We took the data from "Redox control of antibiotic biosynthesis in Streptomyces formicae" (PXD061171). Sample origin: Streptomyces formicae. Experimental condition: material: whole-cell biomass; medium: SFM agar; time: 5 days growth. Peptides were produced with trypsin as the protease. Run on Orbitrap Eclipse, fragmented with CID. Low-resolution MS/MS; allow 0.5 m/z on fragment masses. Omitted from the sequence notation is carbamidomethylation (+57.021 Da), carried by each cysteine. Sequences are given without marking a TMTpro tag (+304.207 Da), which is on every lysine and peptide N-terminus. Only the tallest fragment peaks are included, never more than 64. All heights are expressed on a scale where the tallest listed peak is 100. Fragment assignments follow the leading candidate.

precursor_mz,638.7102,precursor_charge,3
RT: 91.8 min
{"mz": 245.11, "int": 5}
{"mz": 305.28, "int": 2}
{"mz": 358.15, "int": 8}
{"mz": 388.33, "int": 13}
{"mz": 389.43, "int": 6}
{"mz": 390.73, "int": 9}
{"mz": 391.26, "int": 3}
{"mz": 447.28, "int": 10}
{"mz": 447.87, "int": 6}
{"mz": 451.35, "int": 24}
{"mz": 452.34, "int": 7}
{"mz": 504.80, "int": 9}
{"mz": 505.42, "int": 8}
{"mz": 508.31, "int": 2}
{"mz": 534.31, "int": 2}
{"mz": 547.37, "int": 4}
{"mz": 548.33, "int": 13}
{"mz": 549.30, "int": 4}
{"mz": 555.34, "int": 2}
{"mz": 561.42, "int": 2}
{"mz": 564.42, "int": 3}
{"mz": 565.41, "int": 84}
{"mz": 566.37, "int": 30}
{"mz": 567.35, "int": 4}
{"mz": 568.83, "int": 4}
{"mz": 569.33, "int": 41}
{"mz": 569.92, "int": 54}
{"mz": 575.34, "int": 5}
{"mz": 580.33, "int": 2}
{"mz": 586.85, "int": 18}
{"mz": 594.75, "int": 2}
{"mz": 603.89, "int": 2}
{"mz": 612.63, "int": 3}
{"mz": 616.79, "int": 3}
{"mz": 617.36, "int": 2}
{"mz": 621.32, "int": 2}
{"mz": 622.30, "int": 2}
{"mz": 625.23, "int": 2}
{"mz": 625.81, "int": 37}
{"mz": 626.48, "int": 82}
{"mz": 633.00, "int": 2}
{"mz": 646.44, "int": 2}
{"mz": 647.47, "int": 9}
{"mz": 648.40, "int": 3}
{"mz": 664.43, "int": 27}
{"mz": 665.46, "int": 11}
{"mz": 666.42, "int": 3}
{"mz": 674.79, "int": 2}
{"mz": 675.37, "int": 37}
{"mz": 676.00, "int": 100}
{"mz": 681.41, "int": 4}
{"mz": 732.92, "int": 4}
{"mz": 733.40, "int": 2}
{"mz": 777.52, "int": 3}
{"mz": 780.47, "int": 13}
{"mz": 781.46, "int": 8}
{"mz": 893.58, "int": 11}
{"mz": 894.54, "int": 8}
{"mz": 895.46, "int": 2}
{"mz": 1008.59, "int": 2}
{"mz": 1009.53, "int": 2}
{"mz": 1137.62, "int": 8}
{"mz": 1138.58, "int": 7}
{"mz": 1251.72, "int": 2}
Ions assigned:
451.35 → y(1) +K
565.41 → y(2) +N
664.43 → y(3) +V
777.52 → y(4) +L
534.31 → b(2) +TQ
681.41 → b(3) +F
780.47 → b(4) +V
390.73 → b(4)²⁺
893.58 → b(5) +L
447.28 → b(5)²⁺
1008.59 → b(6) +D
504.80 → b(6)²⁺
1137.62 → b(7) +E
569.33 → b(7)²⁺
625.81 → b(8)²⁺ +L
675.37 → b(9)²⁺ +V
547.37 → y(2)-H2O
548.33 → y(2)-NH3
646.44 → y(3)-H2O
647.47 → y(3)-NH3
452.34 → y(1) M+1
549.30 → y(2)-NH3 M+1
566.37 → y(2) M+1
648.40 → y(3)-NH3 M+1
665.46 → y(3) M+1
781.46 → b(4) M+1
Top hit: TQFVLDELVNK
P(correct): 0.99
Mods: only the fixed ones
Chemical formula: C75[13C]14H146N16[15N]4O25
Monoisotopic mass: 1913.1119 Da
Precursor error: -1.6 ppm
Explained intensity: 52%
Bond coverage: 9 of 10
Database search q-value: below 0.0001
Species: Streptomyces formicae
Order not fixed by the main ion series: T1-Q2